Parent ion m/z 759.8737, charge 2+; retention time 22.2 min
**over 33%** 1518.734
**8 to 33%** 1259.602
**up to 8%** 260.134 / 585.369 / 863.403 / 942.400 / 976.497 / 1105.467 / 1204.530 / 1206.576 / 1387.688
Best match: MKPADITELDETR (90%)
Backbone bonds with an ion: 4 of 12 | Taxon: Periconia digitata | Residues whose order the peaks leave open: P3-D5, T7-R13
Peak identities:
863.403	y7
976.497	y8 +I
1259.602	y11 +PAD
1387.688	y12 +K

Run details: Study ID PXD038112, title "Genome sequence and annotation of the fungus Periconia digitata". Species of origin: Periconia digitata. Experimental condition: strain: Y3 (CNCM I-4278); material: mycelium. The proteins had been digested by trypsin. MS/MS acquired on timsTOF Pro.